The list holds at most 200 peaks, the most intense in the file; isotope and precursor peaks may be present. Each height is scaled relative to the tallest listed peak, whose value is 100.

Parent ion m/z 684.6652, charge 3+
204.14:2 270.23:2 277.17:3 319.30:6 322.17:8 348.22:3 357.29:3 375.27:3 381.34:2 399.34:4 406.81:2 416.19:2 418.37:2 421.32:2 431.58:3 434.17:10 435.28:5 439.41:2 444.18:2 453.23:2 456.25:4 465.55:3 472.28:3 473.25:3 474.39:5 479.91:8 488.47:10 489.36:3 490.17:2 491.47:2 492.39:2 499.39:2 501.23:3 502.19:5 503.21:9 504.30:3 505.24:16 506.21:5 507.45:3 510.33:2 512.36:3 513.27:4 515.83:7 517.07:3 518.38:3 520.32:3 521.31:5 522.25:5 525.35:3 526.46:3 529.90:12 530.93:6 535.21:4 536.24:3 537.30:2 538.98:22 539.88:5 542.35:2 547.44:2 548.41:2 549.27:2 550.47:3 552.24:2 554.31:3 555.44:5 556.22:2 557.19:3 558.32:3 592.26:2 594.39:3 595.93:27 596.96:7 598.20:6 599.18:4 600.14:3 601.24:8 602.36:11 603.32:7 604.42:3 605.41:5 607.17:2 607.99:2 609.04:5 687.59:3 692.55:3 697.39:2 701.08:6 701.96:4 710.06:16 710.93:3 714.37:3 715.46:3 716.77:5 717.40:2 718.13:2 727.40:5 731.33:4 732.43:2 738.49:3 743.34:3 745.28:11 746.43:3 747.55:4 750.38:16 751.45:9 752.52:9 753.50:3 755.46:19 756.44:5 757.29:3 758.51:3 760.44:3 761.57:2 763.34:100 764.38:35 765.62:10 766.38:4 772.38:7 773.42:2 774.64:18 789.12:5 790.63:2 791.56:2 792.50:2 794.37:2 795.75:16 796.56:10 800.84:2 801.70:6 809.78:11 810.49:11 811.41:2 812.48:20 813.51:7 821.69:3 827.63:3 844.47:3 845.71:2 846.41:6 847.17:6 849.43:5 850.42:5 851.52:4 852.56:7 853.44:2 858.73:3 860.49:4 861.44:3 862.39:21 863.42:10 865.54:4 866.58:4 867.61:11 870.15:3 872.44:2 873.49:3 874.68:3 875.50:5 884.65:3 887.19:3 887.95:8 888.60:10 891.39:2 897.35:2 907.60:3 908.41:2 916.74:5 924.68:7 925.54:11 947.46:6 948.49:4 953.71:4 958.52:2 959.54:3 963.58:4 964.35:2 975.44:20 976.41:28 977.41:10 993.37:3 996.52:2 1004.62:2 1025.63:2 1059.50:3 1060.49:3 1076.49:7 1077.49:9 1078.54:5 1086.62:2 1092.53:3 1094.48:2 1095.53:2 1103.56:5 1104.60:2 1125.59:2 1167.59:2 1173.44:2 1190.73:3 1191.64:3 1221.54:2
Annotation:
- y_2, 204.14
- b_3, 399.34
- y_4, 434.17
- b_8^2, 488.47
- y_5, 505.24
- y_5 isotope, 506.21
- b_4, 513.27
- b_9-H2O^2, 529.90
- b_9^2, 538.98
- b_10^2, 595.93
- b_12^2, 710.06
- y_7-H2O, 745.28
- y_7-H2O isotope, 746.43
- b_6, 755.46
- b_6 isotope, 756.44
- y_7, 763.34
- y_7 isotope, 764.38
- b_13^2, 774.64
- b_14^2, 809.78
- b_7, 812.48
- b_7 isotope, 813.51
- y_8, 862.39
- y_8 isotope, 863.42
- b_15^2, 867.61
- b_8, 975.44
- y_9, 976.41
- y_9 isotope, 977.41
- y_10, 1077.49
- y_10 isotope, 1078.54
First choice: K(cm)VLNELGYTNVEEADDGK (0.70)
Precursor neutral mass: 2050.974 Da

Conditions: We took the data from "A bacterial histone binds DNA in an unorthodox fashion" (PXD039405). Sample conditions: organism: Bdellovibrio bacteriovorus; material: cells; extract: sucrose gradient top fraction (soluble cytosolic proteins); method: LTQ Orbitrap Velos, CID, 120 min stepped gradient. Peptides were produced with trypsin as the protease. Fragmentation mode: CID. Fragment tolerance: 0.5 m/z.